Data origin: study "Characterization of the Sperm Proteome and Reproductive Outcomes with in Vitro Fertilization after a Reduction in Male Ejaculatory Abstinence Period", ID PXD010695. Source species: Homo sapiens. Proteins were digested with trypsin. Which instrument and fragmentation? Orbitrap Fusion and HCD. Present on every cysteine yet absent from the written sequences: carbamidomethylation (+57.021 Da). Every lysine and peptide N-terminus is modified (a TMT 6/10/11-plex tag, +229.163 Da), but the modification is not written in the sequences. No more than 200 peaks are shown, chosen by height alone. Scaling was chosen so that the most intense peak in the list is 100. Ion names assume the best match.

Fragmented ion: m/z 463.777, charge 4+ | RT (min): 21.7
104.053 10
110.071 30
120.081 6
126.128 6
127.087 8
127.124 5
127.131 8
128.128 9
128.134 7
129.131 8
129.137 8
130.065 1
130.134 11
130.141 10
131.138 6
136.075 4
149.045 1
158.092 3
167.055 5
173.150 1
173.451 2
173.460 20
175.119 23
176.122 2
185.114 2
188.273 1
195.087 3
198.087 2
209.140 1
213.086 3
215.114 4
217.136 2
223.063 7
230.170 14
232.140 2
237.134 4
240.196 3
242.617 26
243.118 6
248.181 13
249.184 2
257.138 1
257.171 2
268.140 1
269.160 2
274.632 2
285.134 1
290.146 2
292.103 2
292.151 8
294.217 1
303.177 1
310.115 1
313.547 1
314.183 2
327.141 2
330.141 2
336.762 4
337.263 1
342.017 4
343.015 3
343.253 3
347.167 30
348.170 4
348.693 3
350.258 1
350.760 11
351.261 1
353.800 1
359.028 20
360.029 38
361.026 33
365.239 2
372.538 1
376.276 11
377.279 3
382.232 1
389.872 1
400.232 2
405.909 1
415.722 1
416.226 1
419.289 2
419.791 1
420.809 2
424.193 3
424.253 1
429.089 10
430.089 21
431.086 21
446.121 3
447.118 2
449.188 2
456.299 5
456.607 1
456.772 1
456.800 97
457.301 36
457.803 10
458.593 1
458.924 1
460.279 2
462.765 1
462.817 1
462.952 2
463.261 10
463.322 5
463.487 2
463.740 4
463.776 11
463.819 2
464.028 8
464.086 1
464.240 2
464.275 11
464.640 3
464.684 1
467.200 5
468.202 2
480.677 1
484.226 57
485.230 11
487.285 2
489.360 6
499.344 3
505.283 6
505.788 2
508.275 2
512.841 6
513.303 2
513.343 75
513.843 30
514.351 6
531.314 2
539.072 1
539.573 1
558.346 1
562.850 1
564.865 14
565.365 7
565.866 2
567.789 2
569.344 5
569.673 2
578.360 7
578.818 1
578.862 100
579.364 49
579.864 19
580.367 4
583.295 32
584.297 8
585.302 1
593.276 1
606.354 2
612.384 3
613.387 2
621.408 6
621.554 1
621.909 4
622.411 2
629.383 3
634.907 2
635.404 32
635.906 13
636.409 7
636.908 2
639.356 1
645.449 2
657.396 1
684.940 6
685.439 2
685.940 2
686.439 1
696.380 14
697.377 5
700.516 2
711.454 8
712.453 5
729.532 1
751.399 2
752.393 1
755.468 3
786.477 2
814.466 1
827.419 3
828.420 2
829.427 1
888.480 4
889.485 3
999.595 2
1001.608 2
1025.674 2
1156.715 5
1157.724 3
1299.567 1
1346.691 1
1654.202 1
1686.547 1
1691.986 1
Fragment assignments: 175.12 = y1 +R, 290.15 = y2 +D, 347.17 = y3 +G, 484.23 = y4 +H, 242.62 = y4^2, 583.30 = y5 +V, 292.15 = y5^2, 696.38 = y6 +I, 348.69 = y6^2, 827.42 = y7 +M, 343.25 = b1 +L, 700.52 = b2 +K, 350.76 = b2^2, 456.80 = b4^2 +PD, 1025.67 = b5 +I, 513.34 = b5^2, 1156.72 = b6 +M, 578.86 = b6^2, 635.40 = b7^2 +I, 684.94 = b8^2 +V, 158.09 = y1-NH3, 330.14 = y3-NH3, 467.20 = y4-NH3, 567.79 = y10-H2O^2, 463.78 = p^4, 195.09 = int. HG, 209.14 = int. VH-CO, 213.09 = int. PD, 237.13 = int. VH, 310.12 = int. HGD, 104.05 = imm. M, 110.07 = imm. H, 230.17 = intact tag, 126.13 = reporter ion, 127.12 = reporter ion, 127.13 = reporter ion, 128.13 = reporter ion, 128.13 = reporter ion, 129.13 = reporter ion, 129.14 = reporter ion, 130.13 = reporter ion, 130.14 = reporter ion, 131.14 = reporter ion, 176.12 = y1 13C, 243.12 = y4^2 13C, 348.17 = y3 13C, 351.26 = b2^2 13C, 457.30 = b4^2 13C, 457.80 = b4^2 13C2, 464.03 = p^4 13C, 464.28 = p^4 13C2, 468.20 = y4-NH3 13C, 485.23 = y4 13C, 513.84 = b5^2 13C, 579.36 = b6^2 13C, 579.86 = b6^2 13C2, 580.37 = b6^2 13C3, 584.30 = y5 13C, 585.30 = y5 13C2, 635.91 = b7^2 13C, 636.41 = b7^2 13C2, 636.91 = b7^2 13C3, 685.44 = b8^2 13C, 685.94 = b8^2 13C2, 686.44 = b8^2 13C3, 697.38 = y6 13C, 828.42 = y7 13C, 829.43 = y7 13C2, 1157.72 = b6 13C
Match: LKPDIMIVHGDR
Confidence: 99%
Mods: only the fixed ones | Calculated monoisotopic mass: 1851.0806 Da | Share of listed intensity explained: 65% | Protein: Bifunctional UDP-N-acetylglucosamine 2-epimerase/N-acetylmannosamine kinase (GNE, Q9Y223) | Order not fixed by the main ion series: P3-D4